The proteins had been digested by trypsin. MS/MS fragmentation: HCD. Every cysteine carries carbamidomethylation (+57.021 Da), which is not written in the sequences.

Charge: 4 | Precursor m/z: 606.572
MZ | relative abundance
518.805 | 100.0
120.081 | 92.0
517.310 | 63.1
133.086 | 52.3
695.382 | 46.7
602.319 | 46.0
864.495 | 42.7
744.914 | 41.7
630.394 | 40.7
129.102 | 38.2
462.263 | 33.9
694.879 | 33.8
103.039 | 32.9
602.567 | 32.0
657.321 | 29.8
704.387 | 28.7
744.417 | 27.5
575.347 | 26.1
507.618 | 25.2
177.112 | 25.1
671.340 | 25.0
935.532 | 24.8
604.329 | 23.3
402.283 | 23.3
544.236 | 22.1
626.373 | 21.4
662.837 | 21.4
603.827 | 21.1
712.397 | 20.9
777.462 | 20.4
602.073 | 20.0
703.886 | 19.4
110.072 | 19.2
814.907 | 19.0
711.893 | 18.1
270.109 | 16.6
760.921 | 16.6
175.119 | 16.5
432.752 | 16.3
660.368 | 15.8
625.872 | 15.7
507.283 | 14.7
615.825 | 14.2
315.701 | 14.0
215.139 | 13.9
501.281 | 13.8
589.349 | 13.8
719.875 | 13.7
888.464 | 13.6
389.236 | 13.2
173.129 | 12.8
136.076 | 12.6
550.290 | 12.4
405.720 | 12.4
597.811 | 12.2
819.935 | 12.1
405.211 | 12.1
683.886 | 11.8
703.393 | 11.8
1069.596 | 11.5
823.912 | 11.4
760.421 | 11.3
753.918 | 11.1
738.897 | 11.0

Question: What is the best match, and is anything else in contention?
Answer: EREQ(+0.98)IKSLNNQFASFIDKVR
Conf.: 99%

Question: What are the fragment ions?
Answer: 120.081 is Imm-F | 517.310 is y4 | 602.319 is prec-17(4+) | 864.495 is y7 | 630.394 is y5 | 602.567 is prec-17(4+) M+1 | 657.321 is b5 | 671.340 is b11(2+) | 935.532 is y8 | 402.283 is y3 | 544.236 is b4 | 777.462 is y6 | 602.073 is prec-18(4+) | 814.907 is b14-18(2+) | 175.119 is y1 | 432.752 is y7(2+) | 315.701 is y5(2+) | 719.875 is y12(2+) | 389.236 is y6(2+) | 550.290 is b9(2+) | 819.935 is y14(2+) | 405.211 is b10(3+) | 823.912 is b14(2+)